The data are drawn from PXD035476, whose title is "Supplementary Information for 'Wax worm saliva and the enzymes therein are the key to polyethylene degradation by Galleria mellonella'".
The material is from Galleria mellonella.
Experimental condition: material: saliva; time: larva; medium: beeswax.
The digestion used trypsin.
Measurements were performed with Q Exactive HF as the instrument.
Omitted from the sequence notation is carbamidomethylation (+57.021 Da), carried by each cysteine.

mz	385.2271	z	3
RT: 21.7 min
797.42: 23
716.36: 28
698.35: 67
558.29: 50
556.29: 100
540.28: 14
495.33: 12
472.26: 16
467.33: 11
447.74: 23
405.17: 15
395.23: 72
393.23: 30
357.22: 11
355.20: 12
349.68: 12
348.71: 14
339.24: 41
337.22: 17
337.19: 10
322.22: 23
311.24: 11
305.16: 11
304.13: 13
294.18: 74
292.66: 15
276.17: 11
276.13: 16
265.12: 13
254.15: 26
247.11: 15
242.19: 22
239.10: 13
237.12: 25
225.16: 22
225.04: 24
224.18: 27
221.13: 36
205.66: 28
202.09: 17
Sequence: KIPVGTYTFK (0.99)
Modified residues: none | Formula: C56H88N12O14 | Calculated monoisotopic mass: 1152.6543 Da | Error: +4.5 ppm | Share of listed intensity explained: 62% | From protein: MD-2-related lipid-recognition protein-like (LOC113512908, A0A6J1WFM3) | Protein positions: 119-128 | Species: Galleria mellonella | Precursor neutral mass: 1152.659 Da
Assignments:
b2-H2O	224.18
b2-NH3	225.16
TY-CO internal	237.12
b2	242.19
TY-H2O internal	247.11
PVG internal	254.15
TY internal	265.12
y2-H2O	276.17
y2	294.18
a3	311.24
b3-NH3	322.22
b3	339.24
y6-H2O^2+	349.68
PVGT internal	355.20
y3	395.23
y8-H2O^2+	447.74
a5	467.33
b5	495.33
y4-H2O	540.28
y4	558.29
y6-H2O	698.35
y6	716.36
y7-H2O	797.42